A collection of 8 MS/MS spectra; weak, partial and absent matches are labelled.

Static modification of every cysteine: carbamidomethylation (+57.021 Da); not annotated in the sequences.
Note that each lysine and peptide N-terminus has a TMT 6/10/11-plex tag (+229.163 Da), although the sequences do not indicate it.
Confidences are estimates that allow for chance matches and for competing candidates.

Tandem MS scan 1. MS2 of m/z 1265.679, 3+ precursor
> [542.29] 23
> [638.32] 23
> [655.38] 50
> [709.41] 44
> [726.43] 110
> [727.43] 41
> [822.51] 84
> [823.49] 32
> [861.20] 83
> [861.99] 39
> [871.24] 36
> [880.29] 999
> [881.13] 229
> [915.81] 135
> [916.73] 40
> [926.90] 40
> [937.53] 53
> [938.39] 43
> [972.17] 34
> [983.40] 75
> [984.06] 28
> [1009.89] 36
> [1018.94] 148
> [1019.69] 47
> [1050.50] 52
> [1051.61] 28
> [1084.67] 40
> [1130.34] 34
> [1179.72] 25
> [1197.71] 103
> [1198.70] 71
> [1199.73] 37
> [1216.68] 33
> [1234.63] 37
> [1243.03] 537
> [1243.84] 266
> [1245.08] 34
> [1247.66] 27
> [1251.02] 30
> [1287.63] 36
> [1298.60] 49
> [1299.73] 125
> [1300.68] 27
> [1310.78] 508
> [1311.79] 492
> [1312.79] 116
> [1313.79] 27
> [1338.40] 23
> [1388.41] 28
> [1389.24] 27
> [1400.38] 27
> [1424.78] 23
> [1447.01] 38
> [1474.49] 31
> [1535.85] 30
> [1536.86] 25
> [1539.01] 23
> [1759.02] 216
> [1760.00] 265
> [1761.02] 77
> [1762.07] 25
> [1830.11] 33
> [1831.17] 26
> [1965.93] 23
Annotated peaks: 822.51 (y5) | 937.53 (y6 +D) | 1050.50 (y7 +L) | 1759.02 (y14) | 880.29 (y14^2) | 1830.11 (y15 +A) | 915.81 (y15^2) | 972.17 (y16^2 +L) | 1243.03 (y22^2) | 1299.73 (y23^2 +L) | 1084.67 (b8) | 1197.71 (b9 +L) | 1310.78 (b10 +L) | 1535.85 (b13 +PGA) | 926.90 (b16^2 +N(deam)AM) | 1965.93 (b17 +L) | 1018.94 (b18^2 +A) | 1179.72 (b9-H2O) | 823.49 (y5+i) | 1051.61 (y7+i) | 1198.70 (b9+i) | 1311.79 (b10+i) | 1536.86 (b13+i) | 1760.00 (y14+i) | 1831.17 (y15+i)
Sequence: DFGSIFSTLLPGAN(deam)AMLAPPEGQTVLDGLEFK
Certainty: medium, 70%
Other candidates: DFGSIFSTLLPGANAMLAPPEGQTVLDGLEFK picked at isotope +1 - very low, 15%
Deamidation and a 13C precursor both add about 1 Da.
Protein match: Structural maintenance of chromosomes protein 2 (SMC2, O95347)

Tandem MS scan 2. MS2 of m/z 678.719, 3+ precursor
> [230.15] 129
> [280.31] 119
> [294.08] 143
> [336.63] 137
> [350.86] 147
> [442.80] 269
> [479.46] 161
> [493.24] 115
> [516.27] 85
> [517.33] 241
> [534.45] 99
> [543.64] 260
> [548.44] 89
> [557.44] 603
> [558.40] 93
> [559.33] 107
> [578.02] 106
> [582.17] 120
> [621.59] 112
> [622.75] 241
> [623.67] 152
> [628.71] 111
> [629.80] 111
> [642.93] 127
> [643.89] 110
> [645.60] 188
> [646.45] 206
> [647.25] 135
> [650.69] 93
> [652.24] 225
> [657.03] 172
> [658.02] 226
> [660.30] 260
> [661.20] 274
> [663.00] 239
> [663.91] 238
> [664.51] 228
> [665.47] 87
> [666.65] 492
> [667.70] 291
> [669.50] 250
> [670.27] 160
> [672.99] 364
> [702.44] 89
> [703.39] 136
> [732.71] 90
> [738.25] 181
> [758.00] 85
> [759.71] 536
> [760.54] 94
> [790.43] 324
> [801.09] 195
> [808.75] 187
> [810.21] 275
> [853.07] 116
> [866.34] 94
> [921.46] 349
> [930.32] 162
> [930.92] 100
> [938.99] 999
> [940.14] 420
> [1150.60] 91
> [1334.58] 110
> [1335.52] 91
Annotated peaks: 517.33 (y4) | 646.45 (y5 +E) | 703.39 (y6 +G) | 790.43 (y7 +S) | 921.46 (y8 +M) | 1150.60 (y10 +TQ) | 1334.58 (y12 +PS) | 350.86 (b2^2 +KL) | 442.80 (b4^2 +PS) | 557.44 (b6^2 +TQ) | 622.75 (b7^2 +M) | 666.65 (b8^2 +S) | 759.71 (b10^2 +GE) | 810.21 (b11^2 +T) | 930.92 (b13^2 +LQ) | 801.09 (b11-H2O^2) | 672.99 (precursor-H2O^3) | 1335.52 (y12+i)
Sequence: KLPSTQMSGETLQR
Certainty: high, 99%
PTMs: only the fixed ones
Chemical formula: C81[13C]8H154N22[15N]2O27S
Matched intensity: 37%
Protein match: Leucine-rich repeats and immunoglobulin-like domains protein 2 (LRIG2, O94898)
Residues the ladder does not order: K1-L2, P3-S4, T5-Q6, L12-Q13

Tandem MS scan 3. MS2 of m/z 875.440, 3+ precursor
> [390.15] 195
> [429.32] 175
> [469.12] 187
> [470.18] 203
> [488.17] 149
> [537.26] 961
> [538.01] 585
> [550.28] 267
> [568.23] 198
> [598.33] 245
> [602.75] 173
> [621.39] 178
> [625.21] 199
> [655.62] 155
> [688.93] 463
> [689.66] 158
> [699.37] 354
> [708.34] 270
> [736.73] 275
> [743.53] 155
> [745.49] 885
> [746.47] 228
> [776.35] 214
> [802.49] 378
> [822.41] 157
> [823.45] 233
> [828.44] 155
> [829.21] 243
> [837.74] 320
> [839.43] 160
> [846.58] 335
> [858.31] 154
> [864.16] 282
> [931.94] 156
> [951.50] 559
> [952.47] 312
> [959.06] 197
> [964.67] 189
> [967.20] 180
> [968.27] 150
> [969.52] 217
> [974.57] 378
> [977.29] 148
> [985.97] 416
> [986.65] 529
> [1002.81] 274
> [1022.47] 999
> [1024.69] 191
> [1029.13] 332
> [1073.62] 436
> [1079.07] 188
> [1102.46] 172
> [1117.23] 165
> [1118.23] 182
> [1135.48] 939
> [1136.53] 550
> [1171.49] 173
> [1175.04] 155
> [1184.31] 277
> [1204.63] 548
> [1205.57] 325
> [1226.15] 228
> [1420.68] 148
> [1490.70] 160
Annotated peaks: 390.15 (y3 +SQR) | 550.28 (y4 +C) | 621.39 (y5 +A) | 708.34 (y6 +S) | 823.45 (y7 +D) | 951.50 (y8 +Q) | 1022.47 (y9 +A) | 1135.48 (y10 +L) | 568.23 (y10^2) | 625.21 (y11^2 +I) | 1420.68 (y13 +N(deam)G) | 776.35 (y14^2 +M) | 699.37 (b4) | 846.58 (b5 +F) | 974.57 (b6 +Q) | 1073.62 (b7 +V) | 1204.63 (b8 +M) | 688.93 (b10^2 +N(deam)G) | 745.49 (b11^2 +I) | 837.74 (b13^2 +LA) | 959.06 (b15^2 +QD) | 1002.81 (b16^2 +S) | 1118.23 (b18^2 +AC) | 1029.13 (b17-H2O^2) | 828.44 (b13-H2O^2 or b5-H2O) | 952.47 (y8+i) | 1136.53 (y10+i) | 1205.57 (b8+i)
Sequence: VEQLFQVMN(deam)GILAQDSACSQR
Certainty: fairly high, 95%
PTMs: deamidation on N9
Chemical formula: C108[13C]4H183N30[15N]O37S2
Matched intensity: 55%
Protein match: DNA-dependent protein kinase catalytic subunit (PRKDC, P78527)
Residues the ladder does not order: V1-L4, N9-G10, S19-R21

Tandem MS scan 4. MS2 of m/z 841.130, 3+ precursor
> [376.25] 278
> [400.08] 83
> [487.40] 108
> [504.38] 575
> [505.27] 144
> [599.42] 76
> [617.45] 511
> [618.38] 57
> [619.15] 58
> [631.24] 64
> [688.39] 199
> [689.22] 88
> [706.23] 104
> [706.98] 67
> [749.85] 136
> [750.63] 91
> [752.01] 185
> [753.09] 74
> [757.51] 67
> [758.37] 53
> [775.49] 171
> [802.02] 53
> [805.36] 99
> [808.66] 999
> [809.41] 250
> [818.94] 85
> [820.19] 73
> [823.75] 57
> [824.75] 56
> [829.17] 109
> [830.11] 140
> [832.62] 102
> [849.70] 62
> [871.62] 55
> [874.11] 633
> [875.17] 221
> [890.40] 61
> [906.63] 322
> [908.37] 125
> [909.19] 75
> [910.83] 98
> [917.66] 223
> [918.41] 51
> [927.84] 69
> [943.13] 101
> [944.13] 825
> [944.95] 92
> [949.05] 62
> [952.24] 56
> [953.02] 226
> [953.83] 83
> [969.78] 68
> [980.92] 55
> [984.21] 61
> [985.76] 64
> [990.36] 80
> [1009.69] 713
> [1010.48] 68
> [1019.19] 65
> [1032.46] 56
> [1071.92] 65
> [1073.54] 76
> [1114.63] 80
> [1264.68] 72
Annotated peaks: 376.25 (y1 +K) | 504.38 (y2 +Q) | 617.45 (y3 +I) | 688.39 (y4 +A) | 775.49 (y5 +S) | 906.63 (y6 +M) | 871.62 (b6) | 1114.63 (b8 +NE) | 752.01 (b11^2 +FLQ) | 808.66 (b12^2 +L) | 874.11 (b13^2 +M) | 917.66 (b14^2 +S) | 953.02 (b15^2 +A) | 1009.69 (b16^2 +I) | 1073.54 (b17^2 +Q) | 487.40 (y2-NH3) | 599.42 (y3-H2O) | 757.51 (y5-H2O) | 944.13 (b15-H2O^2) | 505.27 (y2+i) | 618.38 (y3+i) | 689.22 (y4+i)
Sequence: N(deam)GQVELNEFLQLMSAIQK
Certainty: fairly high, 95%
PTMs: deamidation on N1
Chemical formula: C106[13C]8H187N25[15N]2O34S
Matched intensity: 65%
Protein match: Glycerol-3-phosphate dehydrogenase, mitochondrial (GPD2, P43304)
Residues the ladder does not order: N1-L6, N7-E8, F9-Q11

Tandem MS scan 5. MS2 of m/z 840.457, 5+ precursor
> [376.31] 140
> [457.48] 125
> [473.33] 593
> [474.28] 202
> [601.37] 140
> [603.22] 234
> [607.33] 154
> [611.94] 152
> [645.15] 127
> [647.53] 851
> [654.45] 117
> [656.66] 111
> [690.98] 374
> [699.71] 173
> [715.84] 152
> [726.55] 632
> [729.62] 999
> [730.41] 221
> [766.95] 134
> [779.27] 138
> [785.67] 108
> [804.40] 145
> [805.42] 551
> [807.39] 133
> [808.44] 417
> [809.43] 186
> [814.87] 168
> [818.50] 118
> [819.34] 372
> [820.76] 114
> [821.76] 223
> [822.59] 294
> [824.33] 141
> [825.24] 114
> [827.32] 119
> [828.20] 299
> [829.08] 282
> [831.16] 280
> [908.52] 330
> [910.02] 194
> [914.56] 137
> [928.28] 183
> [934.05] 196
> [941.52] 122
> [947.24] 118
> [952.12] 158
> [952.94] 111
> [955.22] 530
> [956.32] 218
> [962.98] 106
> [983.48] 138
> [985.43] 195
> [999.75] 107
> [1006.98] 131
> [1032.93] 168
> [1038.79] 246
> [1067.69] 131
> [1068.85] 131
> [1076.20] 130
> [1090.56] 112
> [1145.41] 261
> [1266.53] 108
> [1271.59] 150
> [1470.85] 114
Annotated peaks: 376.31 (y1 +K) | 473.33 (y2 +P) | 601.37 (y3 +Q) | 914.56 (y6 +PSQ(deam)) | 1032.93 (y18^2) | 1038.79 (b7) | 955.22 (b16^2) | 1067.69 (b19^2 +PGA) | 983.48 (y7-H2O) | 822.59 (b5-H2O) | 474.28 (y2+i)
Sequence: LIQQQVVTTASAPLQTPGAPNPAQVPASSDSPSQ(deam)QPK
Certainty: low, 60%
Other candidates: LIQQQVVTTASAPLQTPGAPNPAQVPASSDSPSQQPK picked at isotope +1 - very low, 20%; LIQQQVVTTASAPLQTPGAPNPAQVPASSDSPSQQ(deam)PK - very low, 5%; another sequence or form - very low, 15%
Deamidation and a 13C precursor both add about 1 Da.
Protein match: E1A-binding protein p400 (EP400, Q96L91)

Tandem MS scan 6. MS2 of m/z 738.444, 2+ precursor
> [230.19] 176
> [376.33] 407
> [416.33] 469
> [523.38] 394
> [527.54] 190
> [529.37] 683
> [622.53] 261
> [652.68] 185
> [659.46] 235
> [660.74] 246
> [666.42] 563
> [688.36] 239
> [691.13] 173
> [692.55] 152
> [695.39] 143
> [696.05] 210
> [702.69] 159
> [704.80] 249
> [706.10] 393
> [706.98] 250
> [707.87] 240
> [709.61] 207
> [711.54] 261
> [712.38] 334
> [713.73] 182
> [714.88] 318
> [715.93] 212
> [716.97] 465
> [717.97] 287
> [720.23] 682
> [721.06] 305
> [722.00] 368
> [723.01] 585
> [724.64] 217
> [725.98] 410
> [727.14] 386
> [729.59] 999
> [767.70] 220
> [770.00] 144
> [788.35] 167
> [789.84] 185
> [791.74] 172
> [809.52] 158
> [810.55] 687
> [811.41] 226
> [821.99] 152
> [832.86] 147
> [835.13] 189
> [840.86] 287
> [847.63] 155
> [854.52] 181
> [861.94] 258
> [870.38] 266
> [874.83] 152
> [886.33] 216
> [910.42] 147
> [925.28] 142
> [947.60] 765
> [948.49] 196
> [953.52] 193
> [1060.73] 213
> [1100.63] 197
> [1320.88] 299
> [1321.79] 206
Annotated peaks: 376.33 (y1 +K) | 523.38 (y2 +F) | 622.53 (y3 +V) | 810.55 (y5 +GM) | 947.60 (y6 +H) | 1060.73 (y7 +L) | 416.33 (b2 +SV) | 529.37 (b3 +L) | 666.42 (b4 +H) | 854.52 (b6 +GM) | 953.52 (b7 +V) | 1100.63 (b8 +F) | 729.59 (precursor-H2O^2) | 811.41 (y5+i) | 948.49 (y6+i)
Sequence: SVLHGMVFK
Certainty: high, 99%
PTMs: only the fixed ones
Chemical formula: C63[13C]8H116N14[15N]2O15S
Matched intensity: 35%
Protein match: T-complex protein 1 subunit theta (CCT8, P50990)
Residues the ladder does not order: S1-V2, G5-M6

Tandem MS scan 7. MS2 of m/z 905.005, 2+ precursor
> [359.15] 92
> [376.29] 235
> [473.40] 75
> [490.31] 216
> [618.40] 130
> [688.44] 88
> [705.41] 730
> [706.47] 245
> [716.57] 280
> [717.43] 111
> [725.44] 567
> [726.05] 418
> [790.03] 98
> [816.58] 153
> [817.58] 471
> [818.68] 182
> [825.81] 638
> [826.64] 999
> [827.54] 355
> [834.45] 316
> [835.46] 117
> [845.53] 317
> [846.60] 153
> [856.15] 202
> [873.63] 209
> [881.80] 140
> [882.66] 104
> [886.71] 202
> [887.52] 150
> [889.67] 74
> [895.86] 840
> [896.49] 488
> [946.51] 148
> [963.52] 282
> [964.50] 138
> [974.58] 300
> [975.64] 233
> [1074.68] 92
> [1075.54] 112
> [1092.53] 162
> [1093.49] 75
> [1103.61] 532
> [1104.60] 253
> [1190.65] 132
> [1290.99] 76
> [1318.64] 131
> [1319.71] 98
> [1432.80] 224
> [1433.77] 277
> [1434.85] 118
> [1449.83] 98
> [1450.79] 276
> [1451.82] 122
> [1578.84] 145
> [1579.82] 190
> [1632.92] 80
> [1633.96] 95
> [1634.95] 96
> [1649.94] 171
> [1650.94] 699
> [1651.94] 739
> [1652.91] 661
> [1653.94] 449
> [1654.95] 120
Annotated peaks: 376.29 (y1 +K) | 490.31 (y2 +N) | 618.40 (y3 +Q) | 705.41 (y4 +S) | 834.45 (y5 +E) | 963.52 (y6 +E) | 1092.53 (y7 +E) | 1449.83 (y8 +K) | 725.44 (y8^2) | 359.15 (b1 +E) | 716.57 (b2 +K) | 845.53 (b3 +E) | 974.58 (b4 +E) | 1103.61 (b5 +E) | 1190.65 (b6 +S) | 1318.64 (b7 +Q) | 946.51 (y6-NH3) | 1075.54 (y7-NH3) | 817.58 (a3) | 688.44 (a2 or y4-NH3) | 1432.80 (b8 or y8-NH3) | 895.86 (precursor-H2O^2) | 706.47 (y4+i) | 717.43 (b2+i) | 835.46 (y5+i) | 846.60 (b3+i) | 964.50 (y6+i) | 975.64 (b4+i) | 1093.49 (y7+i) | 1104.60 (b5+i) | 1319.71 (b7+i)
Sequence: EKEEESQNK picked at isotope +1
Certainty: high, 99%
PTMs: only the fixed ones
Chemical formula: C68[13C]12H133N16[15N]3O27
Matched intensity: 47%
Protein match: Uveal autoantigen with coiled-coil domains and ankyrin repeats (UACA, Q9BZF9)
Residues the ladder does not order: none

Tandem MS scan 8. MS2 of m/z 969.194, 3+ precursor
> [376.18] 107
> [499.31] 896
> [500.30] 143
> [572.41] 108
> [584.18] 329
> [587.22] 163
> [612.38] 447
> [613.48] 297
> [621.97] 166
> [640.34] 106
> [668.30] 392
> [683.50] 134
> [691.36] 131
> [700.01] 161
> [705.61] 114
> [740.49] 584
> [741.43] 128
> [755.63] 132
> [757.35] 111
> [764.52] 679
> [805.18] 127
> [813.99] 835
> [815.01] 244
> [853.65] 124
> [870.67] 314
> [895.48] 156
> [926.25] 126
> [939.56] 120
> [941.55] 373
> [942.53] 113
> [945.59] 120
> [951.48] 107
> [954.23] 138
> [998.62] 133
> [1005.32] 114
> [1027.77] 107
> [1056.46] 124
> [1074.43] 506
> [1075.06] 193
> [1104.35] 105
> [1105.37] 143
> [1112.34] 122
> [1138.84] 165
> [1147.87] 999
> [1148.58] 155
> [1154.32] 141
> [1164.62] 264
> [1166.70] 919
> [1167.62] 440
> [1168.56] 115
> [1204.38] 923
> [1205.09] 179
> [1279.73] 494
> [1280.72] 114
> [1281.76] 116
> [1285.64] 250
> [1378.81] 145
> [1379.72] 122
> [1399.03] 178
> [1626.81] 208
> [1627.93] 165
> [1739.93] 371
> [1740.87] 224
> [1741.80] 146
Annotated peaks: 499.31 (y4) | 612.38 (y5 +L) | 683.50 (y6 +A) | 740.49 (y7 +G) | 853.65 (y8 +L) | 1166.70 (y11 +PDT) | 584.18 (y11^2) | 1279.73 (y12 +L) | 640.34 (y12^2) | 1378.81 (y13 +V) | 926.25 (y17^2) | 941.55 (b6) | 998.62 (b7 +G) | 1285.64 (b10 +GN(deam)D) | 700.01 (b11^2 +L) | 764.52 (b12^2 +E) | 1626.81 (b13 +V) | 813.99 (b13^2) | 1739.93 (b14 +L) | 870.67 (b14^2) | 1112.34 (b19^2) | 1147.87 (b20^2 +A) | 1204.38 (b21^2 +L) | 1148.58 (y11-H2O) | 945.59 (y18-H2O^2) | 755.63 (b12-H2O^2) | 1074.43 (b18-H2O^2) | 1138.84 (b20-H2O^2) | 572.41 (a3) | 500.30 (y4+i) | 741.43 (y7+i) | 942.53 (b6+i) | 1167.62 (y11+i) | 1280.72 (y12+i) | 1379.72 (y13+i) | 1627.93 (b13+i) | 1740.87 (b14+i)
Sequence: LEQLDLGGN(deam)DLEVLPDTLGALPNLR
Certainty: medium, 75%
Other candidates: LEQ(deam)LDLGGNDLEVLPDTLGALPNLR - very low, 10%; another sequence or form - very low, 15%
The fragments leave the site open.
Protein match: Protein scribble homolog (SCRIB, Q14160)

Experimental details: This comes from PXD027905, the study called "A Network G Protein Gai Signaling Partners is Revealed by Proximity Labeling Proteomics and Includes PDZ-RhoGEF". The sample originates from Homo sapiens. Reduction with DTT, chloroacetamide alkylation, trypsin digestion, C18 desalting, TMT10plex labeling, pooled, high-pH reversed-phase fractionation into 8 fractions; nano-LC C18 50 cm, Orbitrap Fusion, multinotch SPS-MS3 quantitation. Peptides were generated by digestion with trypsin. Instrument: Orbitrap Fusion, CID. The fragment scans are low resolution (about ±0.5 m/z).